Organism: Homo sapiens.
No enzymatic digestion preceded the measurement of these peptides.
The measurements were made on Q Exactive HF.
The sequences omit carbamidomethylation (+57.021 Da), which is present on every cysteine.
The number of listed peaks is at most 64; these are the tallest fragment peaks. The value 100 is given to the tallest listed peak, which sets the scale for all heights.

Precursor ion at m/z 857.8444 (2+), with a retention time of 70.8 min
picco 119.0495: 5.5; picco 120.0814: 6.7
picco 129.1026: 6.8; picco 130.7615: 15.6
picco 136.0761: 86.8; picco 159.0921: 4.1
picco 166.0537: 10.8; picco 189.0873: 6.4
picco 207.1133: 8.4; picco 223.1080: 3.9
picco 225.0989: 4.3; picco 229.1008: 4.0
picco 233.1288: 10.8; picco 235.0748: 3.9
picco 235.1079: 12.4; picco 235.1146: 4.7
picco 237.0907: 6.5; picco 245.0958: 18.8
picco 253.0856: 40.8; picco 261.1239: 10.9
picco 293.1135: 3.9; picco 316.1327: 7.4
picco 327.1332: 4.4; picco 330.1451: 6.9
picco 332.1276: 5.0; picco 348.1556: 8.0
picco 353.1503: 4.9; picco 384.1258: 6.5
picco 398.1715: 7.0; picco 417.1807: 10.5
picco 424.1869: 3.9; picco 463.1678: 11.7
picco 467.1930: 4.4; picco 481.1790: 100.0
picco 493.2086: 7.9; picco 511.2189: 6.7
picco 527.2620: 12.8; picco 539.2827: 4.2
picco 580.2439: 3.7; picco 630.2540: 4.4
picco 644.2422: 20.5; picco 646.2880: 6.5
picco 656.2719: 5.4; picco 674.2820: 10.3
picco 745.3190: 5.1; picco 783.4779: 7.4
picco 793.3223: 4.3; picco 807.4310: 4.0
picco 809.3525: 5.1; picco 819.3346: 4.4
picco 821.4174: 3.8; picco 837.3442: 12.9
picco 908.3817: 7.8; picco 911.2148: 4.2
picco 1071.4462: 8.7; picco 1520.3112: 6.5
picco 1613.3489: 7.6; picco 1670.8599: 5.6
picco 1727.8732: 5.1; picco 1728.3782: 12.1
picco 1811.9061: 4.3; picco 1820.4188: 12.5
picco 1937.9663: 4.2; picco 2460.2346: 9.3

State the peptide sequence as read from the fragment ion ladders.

The precursor, m/z 857.8444 with charge state 2+, has neutral mass 1713.674 Da.

Reading from the C-terminal end, the y series starts at water plus a proton (19.018):
y1 166.0537: +147.0359 = M(+15.99)
y2 253.0856: +87.0319 = S
y3 384.1258: +131.0402 = M
y4 481.1790: +97.0532 = P
y5 644.2422: +163.0632 = Y
From the end of the y ladder to the whole peptide (MH+): 1070.44 = a gap of unknown composition

From the N-terminus, the b series, with one proton (1.007) as its origin:
b2 235.1079: +234.1006 = a mass that would fit A + Y, or F + S, or H + P
b3 398.1715: +163.0636 = Y
b(n) 745.3190: +347.1475 = a gap of unknown composition
b(n) 908.3817: +163.0627 = Y
b(n) 1071.4462: +163.0645 = Y

From these steps alone: [234.1006]Y[347.1475]YYYPMSM(+15.99).

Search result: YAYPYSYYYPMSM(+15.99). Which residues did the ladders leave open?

234.1006 = YA (calculated 234.100)
347.1475 = PYS (calculated 347.148)
Its calculated mass is 1713.673 Da, and the precursor gives 1713.674.

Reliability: 99%
Explained peaks:
y1 166.0537
y2 253.0856
y3 384.1258
y4 481.1790
y5 644.2422
b2 235.1079
b3 398.1715
b6 745.3190
b7 908.3817
b8 1071.4462
y2-CH4SO 189.0873
y2-H2O 235.0748
y4-CH4SO 417.1807
y4-H2O 463.1678
y5-CH4SO 580.2439
a2 207.1133
int. PM 229.1008
int. YP-CO 233.1288
int. YP 261.1239
int. PMS 316.1327
int. YY 327.1332
int. PYS-H2O 330.1451
int. PYS 348.1556
int. YPY 424.1869
int. YPYS 511.2189
int. PYSYY 674.2820
int. PYSYYY 837.3442
Imm-Y 136.0761